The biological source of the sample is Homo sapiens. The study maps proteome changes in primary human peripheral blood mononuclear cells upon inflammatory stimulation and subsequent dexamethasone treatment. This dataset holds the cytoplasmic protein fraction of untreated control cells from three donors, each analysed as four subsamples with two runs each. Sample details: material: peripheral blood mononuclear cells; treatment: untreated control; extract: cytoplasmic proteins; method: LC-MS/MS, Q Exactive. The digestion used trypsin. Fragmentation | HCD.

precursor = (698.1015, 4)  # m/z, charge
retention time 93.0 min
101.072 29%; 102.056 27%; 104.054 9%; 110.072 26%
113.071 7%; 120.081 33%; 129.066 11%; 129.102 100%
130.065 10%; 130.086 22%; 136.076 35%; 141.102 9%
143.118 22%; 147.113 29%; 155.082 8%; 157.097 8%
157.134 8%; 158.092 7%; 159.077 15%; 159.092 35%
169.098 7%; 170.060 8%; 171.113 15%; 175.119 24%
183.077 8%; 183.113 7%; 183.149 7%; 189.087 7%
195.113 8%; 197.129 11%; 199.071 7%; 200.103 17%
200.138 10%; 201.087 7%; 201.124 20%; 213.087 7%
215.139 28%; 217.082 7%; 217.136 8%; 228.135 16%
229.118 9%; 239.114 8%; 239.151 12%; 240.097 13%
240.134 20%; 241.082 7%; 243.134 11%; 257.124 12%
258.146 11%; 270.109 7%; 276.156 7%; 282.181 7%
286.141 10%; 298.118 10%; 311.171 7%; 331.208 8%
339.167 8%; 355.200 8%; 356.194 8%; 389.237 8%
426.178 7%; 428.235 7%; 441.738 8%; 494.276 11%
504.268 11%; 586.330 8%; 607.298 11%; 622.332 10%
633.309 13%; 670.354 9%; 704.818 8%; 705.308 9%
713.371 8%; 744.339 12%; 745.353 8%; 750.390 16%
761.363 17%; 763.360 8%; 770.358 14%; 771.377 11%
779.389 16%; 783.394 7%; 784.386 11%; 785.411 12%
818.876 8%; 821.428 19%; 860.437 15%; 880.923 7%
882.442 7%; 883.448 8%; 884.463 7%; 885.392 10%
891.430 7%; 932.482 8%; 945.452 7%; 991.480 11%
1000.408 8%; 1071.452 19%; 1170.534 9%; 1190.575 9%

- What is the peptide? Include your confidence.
  QKKESEAVEWQQKAQMVQEDLEK [0.99]

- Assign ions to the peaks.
  101.07 -> a1, 102.06 -> imm(E), 104.05 -> imm(M), 120.08 -> b2-H2O++, 129.10 -> y1-H2O, 130.09 -> y1-NH3, 147.11 -> y1, 159.09 -> imm(W), 239.15 -> b2-H2O, 240.13 -> b2-NH3, 258.15 -> y2-H2O, 276.16 -> y2, 389.24 -> y3, 441.74 -> b8-H2O++, 504.27 -> y4, 633.31 -> y5, 744.34 -> y6-NH3, 761.36 -> y6, 779.39 -> y13-NH3++, 783.39 -> b7-H2O, 784.39 -> b7-NH3, 860.44 -> y7, 883.45 -> b8-NH3, 945.45 -> y15++, 991.48 -> y8, 1190.58 -> y10

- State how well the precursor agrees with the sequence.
  The theoretical value, m/z 698.0998, yields a relative error of +2.4 ppm.

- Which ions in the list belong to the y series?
  y1, y2, y3, y4, y5, y6, y7, y8, y10 and y15.